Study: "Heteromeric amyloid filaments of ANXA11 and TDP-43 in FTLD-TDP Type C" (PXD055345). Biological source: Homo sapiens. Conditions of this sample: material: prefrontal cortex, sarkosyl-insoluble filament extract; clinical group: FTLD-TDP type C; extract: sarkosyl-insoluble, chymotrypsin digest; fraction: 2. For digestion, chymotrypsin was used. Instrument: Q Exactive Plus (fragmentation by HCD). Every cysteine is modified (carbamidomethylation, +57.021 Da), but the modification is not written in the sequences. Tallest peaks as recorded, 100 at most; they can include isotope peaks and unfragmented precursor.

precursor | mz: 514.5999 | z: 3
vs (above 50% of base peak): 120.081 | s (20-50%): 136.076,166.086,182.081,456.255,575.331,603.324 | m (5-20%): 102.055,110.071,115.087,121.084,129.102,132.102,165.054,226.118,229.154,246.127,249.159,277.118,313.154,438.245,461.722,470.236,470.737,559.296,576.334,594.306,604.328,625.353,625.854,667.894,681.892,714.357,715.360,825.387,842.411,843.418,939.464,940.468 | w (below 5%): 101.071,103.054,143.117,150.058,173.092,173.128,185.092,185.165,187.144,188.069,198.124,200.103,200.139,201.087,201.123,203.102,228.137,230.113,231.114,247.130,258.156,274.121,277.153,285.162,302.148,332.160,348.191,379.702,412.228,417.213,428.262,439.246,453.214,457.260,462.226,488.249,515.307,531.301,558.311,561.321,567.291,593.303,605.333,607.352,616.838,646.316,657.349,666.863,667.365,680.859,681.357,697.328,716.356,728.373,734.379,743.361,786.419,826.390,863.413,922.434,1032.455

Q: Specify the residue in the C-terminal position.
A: Tyrosine, symbol Y.

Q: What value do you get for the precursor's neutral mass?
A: First m/z − 1.00728, then × 3: 1540.778 Da.

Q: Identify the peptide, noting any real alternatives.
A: RTPTFPQFRTQY
Match confidence: 99%

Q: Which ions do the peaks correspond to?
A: 101.071 [imm. Q]; 120.081 [imm. F]; 121.084 [imm. F iso1]; 136.076 [imm. Y]; 182.081 [y1]; 198.124 [PQ-CO internal]; 226.118 [PQ internal]; 230.113 [TQ internal]; 258.156 [b2]; 428.262 [a4]; 438.245 [b4-H2O]; 439.246 [b4-H2O iso1]; 456.255 [b4]; 457.260 [b4 iso1]; 461.722 [y7-NH3++]; 462.226 [y7-NH3++ iso1]; 470.236 [y7++]; 470.737 [y7++ iso1]; 488.249 [b8++]; 567.291 [y4]; 575.331 [a5]; 576.334 [a5 iso1]; 594.306 [y9++]; 603.324 [b5]; 604.328 [b5 iso1]; 605.333 [b5 iso2]; 616.838 [b10++]; 680.859 [b11++]; 681.357 [b11++ iso1]; 697.328 [y5-NH3]; 714.357 [y5]; 715.360 [y5 iso1]; 825.387 [y6-NH3]; 826.390 [y6-NH3 iso1]; 842.411 [y6]; 843.418 [y6 iso1]; 922.434 [y7-NH3]; 939.464 [y7]; 940.468 [y7 iso1]